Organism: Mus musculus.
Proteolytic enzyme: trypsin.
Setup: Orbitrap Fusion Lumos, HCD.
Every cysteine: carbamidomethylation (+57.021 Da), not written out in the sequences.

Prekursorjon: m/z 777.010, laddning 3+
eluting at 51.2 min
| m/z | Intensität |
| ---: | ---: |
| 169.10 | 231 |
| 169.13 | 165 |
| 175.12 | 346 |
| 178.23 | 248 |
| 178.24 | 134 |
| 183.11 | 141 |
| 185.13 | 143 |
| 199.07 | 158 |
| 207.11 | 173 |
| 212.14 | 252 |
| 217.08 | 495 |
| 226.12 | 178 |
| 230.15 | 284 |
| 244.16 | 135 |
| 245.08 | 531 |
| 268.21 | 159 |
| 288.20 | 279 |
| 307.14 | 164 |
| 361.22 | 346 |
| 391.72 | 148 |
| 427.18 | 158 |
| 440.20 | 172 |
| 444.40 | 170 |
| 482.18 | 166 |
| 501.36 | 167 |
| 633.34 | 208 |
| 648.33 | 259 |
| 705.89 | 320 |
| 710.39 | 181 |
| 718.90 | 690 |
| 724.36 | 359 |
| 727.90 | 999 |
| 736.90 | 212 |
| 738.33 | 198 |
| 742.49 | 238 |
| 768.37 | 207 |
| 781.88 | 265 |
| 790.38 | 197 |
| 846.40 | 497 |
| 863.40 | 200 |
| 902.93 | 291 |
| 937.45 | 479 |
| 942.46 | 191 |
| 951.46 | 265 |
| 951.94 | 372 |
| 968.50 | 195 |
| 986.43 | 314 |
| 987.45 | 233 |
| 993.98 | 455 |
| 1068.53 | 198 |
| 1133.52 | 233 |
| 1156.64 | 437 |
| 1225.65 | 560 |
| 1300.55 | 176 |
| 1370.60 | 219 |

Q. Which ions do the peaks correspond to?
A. 175.12 is y1+ +R, 361.22 is y3+ +VS, 648.33 is y6+ +TAD, 724.36 is y14++, 781.88 is y15++ +D, 846.40 is y16++ +E, 902.93 is y17++ +L, 986.43 is y18++ +S[Phospho], 245.08 is b2+ +DE, 937.45 is y18-H3PO4++, 993.98 is y19-H3PO4++, 427.18 is b4-H3PO4+, 1300.55 is b12-H3PO4+, 217.08 is a2+

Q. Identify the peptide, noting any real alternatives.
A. DELS[Phospho]LEDSSRGESPVTADVSR - 99%

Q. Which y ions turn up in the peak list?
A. y1, y3, y6, y14, y15, y16, y17 and y18.